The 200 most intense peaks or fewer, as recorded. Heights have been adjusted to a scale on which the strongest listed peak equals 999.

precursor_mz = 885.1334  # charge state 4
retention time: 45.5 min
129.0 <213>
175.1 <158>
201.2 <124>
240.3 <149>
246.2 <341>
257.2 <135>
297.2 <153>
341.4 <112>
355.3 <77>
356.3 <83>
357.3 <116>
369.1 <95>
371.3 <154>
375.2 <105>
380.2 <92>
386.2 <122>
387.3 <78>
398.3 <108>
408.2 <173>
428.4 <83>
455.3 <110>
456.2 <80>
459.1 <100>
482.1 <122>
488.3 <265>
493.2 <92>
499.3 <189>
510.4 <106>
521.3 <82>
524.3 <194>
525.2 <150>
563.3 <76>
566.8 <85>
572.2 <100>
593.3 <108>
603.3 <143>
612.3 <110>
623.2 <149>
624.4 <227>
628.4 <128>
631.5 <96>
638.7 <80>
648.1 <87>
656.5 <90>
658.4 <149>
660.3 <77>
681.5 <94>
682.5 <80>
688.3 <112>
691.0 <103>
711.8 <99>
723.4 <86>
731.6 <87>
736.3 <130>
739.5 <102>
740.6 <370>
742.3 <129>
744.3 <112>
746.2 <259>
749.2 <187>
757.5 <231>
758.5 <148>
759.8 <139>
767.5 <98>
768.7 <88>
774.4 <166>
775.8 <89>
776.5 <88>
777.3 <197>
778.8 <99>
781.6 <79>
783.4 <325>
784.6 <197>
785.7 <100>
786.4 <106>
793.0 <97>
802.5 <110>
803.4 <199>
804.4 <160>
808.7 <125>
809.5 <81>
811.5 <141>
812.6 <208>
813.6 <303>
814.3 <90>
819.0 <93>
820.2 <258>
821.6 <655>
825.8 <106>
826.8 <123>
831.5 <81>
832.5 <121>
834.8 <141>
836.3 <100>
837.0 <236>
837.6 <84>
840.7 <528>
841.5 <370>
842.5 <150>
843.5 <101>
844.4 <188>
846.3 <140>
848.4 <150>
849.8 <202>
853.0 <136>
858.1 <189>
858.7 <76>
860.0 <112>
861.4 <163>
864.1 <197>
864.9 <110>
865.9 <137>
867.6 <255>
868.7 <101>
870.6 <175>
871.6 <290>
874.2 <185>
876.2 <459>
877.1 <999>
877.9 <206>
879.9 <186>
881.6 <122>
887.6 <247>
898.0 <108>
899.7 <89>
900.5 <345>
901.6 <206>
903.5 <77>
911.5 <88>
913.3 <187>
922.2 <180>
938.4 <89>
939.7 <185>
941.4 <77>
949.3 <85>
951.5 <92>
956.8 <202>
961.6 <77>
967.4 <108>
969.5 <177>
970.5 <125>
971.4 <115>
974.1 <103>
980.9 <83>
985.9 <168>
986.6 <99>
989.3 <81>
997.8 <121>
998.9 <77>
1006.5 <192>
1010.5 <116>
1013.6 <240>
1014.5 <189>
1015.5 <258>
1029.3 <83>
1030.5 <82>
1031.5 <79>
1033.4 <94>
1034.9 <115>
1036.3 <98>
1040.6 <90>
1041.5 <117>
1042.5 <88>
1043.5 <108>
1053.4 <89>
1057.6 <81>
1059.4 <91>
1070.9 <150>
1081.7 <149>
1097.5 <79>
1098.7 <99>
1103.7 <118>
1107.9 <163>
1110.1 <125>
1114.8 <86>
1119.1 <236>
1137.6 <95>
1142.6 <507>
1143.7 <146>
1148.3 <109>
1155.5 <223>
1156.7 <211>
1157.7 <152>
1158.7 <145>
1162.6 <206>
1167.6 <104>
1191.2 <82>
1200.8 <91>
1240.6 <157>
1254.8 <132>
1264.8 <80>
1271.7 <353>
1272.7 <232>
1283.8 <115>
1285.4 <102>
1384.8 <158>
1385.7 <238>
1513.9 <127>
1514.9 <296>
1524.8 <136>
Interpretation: EPAQIDDKPEEEKEEEDQGDADAEGC(cam)VSVYR (0.99)
Chemical formula: C144H221N39O63S
Theoretical neutral mass: 3536.5009 Da
Precursor mass error: +1.0 ppm
Intensity explained: 12%
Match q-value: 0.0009
Species: Toxoplasma gondii
Order not shown by the fragments: E1-E16, D17-A21, S28-Y30
Ion assignments:
y1 175.1
y4 524.3
y5 623.2
y6 783.4
y6 isotope 784.6
y15(2+) 821.6
y7 840.7
y7 isotope 841.5
b24(3+) 900.5
y17-H2O(2+) 941.4
y8 969.5
y8 isotope 970.5
y9 1040.6
y10 1155.5

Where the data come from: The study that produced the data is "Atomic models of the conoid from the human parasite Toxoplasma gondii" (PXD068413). Sample from Toxoplasma gondii. enzyme=trypsin. The instrument used was Orbitrap Eclipse. Fragments were measured at unit resolution, so match them within 0.5 m/z.